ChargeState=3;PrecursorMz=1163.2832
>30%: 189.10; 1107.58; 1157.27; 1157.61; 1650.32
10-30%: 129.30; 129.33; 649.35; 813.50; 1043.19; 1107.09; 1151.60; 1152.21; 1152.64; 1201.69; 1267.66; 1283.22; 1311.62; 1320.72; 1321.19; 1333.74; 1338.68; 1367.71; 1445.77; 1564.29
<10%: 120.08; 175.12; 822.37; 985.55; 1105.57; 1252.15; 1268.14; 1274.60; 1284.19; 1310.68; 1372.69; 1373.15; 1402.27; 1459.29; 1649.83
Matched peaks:
y1 175.12
y8 813.50
y10 985.55
y23++ 1201.69
y24++ 1283.22
y25++ 1333.74
y26++ 1402.27
y27++ 1459.29
b7 822.37
b22++ 1252.15
b20-H2O++ 1107.58
parent-H2O+++ 1157.27
parent-NH3+++ 1157.61
Putative IDs:
- EAQELNHTYVGTEHLLLGLIRDGDGVAGQILR - highly likely
Modified residues: none | Error: +1.7 ppm | Explained intensity: 43% | Bonds covered: 8 of 31 | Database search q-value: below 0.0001 | Protein's organism: Akkermansia muciniphila | Order not shown by the fragments: E1-L5, V10-D22, G23-D24, G25-L31

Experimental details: Taxon: Akkermansia muciniphila ATCC BAA-835. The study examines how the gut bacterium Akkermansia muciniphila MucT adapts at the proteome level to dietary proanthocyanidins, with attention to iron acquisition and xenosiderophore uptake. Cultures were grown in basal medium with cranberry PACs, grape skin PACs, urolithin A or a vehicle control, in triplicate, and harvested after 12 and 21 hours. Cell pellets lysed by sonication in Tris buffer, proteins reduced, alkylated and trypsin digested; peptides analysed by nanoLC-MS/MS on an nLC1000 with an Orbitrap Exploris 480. Conditions of this sample: strain: MucT (ATCC BAA-835); material: cells; medium: basal medium; treatment: vehicle control; time: 21 h. Digestion protease: trypsin. MS instrument: Orbitrap Exploris 480 | fragmentation: HCD.